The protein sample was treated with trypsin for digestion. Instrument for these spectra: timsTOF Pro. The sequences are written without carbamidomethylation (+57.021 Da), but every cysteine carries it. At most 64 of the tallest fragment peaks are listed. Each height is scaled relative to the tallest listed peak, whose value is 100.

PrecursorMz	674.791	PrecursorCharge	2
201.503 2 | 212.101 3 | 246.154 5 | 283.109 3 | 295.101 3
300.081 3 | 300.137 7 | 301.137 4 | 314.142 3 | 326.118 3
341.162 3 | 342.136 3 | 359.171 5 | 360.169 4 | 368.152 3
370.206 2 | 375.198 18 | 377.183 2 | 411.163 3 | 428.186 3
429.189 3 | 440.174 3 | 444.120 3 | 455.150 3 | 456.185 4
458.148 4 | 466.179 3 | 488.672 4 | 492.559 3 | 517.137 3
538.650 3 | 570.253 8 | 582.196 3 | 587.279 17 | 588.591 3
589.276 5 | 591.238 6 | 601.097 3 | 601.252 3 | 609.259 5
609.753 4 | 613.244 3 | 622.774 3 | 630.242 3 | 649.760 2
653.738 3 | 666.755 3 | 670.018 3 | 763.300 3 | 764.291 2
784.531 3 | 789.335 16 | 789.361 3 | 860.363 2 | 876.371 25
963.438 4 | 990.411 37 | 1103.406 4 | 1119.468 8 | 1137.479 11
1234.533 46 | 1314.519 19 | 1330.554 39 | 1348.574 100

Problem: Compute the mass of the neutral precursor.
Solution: Neutral mass = 2 × (m/z − 1.00728) = 1347.567 Da.

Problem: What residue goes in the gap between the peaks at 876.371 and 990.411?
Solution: Observed difference: 114.040. Matching residue: asparagine (N). Residue mass: 114.043.

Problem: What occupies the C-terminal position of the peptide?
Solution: R (arginine).

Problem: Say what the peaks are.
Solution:
246.154	y2
375.198	y3
587.279	y5
789.335	y7
876.371	y8
990.411	y9
1137.479	y10
1234.533	y11
212.101	b2
359.171	b3
570.253	y5-NH3
1119.468	y10-H2O
609.259	y11-NH3^2
341.162	b3-H2O
456.185	b4-NH3
1348.574	prec

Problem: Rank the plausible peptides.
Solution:
#1 NPFNSDSPDEAR (prob. 0.99)